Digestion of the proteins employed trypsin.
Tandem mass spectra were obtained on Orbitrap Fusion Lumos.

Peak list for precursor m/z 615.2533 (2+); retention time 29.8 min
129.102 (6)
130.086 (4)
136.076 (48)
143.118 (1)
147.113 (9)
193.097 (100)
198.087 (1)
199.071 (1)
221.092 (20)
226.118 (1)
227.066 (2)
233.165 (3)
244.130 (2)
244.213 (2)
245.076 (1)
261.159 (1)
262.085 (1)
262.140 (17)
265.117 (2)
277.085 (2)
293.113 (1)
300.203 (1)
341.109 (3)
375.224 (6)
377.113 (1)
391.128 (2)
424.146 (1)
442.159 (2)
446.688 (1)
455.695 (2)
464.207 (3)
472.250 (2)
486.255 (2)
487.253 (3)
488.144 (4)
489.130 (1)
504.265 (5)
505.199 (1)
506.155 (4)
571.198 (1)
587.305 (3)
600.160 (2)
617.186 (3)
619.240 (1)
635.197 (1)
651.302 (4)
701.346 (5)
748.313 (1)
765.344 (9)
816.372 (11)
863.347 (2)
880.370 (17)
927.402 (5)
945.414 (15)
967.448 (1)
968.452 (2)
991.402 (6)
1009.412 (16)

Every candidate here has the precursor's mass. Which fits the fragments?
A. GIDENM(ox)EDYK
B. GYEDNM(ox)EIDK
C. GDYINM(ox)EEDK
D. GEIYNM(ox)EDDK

Choice B, GYEDNM(ox)EIDK. Totals of matched b and y ions: 1 for A, 9 for B, 2 for C and 2 for D.

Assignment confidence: very strong, 99%
Assignments: 147.113 [y1 +K], 262.140 [y2 +D], 375.224 [y3 +I], 504.265 [y4 +E], 651.302 [y5 +M(ox)], 765.344 [y6 +N], 880.370 [y7 +D], 1009.412 [y8 +E], 221.092 [b2 +GY], 129.102 [y1-H2O], 130.086 [y1-NH3], 244.130 [y2-H2O], 486.255 [y4-H2O], 587.305 [y5-CH4SO], 701.346 [y6-CH4SO], 748.313 [y6-NH3], 816.372 [y7-CH4SO], 863.347 [y7-NH3], 945.414 [y8-CH4SO], 991.402 [y8-H2O], 193.097 [a2], 227.066 [int ED-H2O], 245.076 [int ED], 262.085 [int NM(ox)], 265.117 [int YE-CO], 277.085 [int M(ox)E], 293.113 [int YE], 377.113 [int DNM(ox)], 391.128 [int NM(ox)E], 505.199 [int M(ox)EID], 506.155 [int EDNM(ox)], 136.076 [imm(Y)]